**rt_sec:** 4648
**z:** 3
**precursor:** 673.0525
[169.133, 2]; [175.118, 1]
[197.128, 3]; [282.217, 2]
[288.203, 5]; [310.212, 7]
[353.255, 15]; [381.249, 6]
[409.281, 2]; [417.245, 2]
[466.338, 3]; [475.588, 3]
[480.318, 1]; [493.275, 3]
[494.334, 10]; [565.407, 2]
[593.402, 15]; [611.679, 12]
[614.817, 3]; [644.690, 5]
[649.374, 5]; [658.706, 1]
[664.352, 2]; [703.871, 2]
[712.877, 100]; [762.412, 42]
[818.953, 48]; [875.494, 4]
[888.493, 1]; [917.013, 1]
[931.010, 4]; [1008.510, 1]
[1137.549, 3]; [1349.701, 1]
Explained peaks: 712.877 (y13++); 818.953 (y15++); 762.412 (y14++); 593.402 (b6); 353.255 (a4); 611.679 (y17+++); 494.334 (b5); 310.212 (internal LT(-18.01)L); 381.249 (b4); 649.374 (y18+++); 288.203 (y2); 875.494 (y16++); 466.338 (a5); 197.128 (internal LT(-18.01)); 614.817 (y11++); 493.275 (y8++); 703.871 (y13-H2O++); 565.407 (a6); 664.352 (y12++); 169.133 (internal LT(-18.01)-CO); 417.245 (y3); 409.281 (internal T(-18.01)LLV); 917.013 (y17++); 175.118 (y1)
Sequence: ALT(-18.01)LLVPVGGELPSRDEIR
Assignment confidence: probable
Runners-up: nothing close
Modifications: dehydration on T3; Chemical formula: C90H153N25O27; Mass error: -0.5 ppm; Matched intensity: 93%; Order not shown by the fragments: G9-E11, L12-D16

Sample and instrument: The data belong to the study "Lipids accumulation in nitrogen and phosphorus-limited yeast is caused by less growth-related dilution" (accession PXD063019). Organisms in this study: Yarrowia lipolytica and Rhodotorula toruloides. Recorded for this sample: strain: IFO0880; material: cells; method: label-free data-dependent acquisition, Orbitrap Fusion Lumos. enzyme=trypsin. Fragmentation by HCD.